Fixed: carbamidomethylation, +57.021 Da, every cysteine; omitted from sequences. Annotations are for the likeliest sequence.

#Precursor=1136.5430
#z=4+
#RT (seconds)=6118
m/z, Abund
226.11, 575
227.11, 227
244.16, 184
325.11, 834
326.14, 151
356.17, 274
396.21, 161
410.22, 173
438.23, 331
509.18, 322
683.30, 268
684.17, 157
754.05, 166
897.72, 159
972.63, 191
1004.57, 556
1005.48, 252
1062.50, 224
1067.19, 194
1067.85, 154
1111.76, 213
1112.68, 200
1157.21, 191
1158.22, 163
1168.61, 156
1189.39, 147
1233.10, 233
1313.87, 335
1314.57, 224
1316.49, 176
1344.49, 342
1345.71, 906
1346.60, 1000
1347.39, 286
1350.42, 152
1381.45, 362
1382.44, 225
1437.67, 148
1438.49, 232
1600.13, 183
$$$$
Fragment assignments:
ion	m/z
y23^2	1346.60
y2-18	226.11
y24^2	1381.45
b12	1344.49
y21^2	1233.10
y25^2	1438.49
y18^2	1062.50
y28^3	1067.19
y31^3	1157.21
y2	244.16
y28^2	1600.13
y11 or b24^2	1316.49
y23^3	897.72
y20^2	1168.61
Leading candidate: EAMQQADDWLGVPQVIAPEEIVDPN(+0.98)VDEHSVM(+15.99)TYLSQFPK
How sure: long shot
Close rivals: EAMQQADDWLGVPQVIAPEEIVDPNVDEHSVM(+15.99)TYLSQFPK picked at isotope +1, long shot; EAMQQADDWLGVPQVIAPEEIVDPNVDEHSVM(+15.99)TYLSQ(+0.98)FPK, long shot
Measured neutral mass: 4542.143 Da

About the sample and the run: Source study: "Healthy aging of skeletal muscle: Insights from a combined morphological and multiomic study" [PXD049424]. Sampled organism(s): Homo sapiens. Sample conditions: material: skeletal muscle biopsy; clinical group: healthy (no neuromuscular disorder); extract: whole tissue protein lysate, tryptic digest. Protease: trypsin. Instrument: Orbitrap Fusion Lumos (fragmentation by HCD). Fragment masses are of low resolution, good to about 0.5 m/z.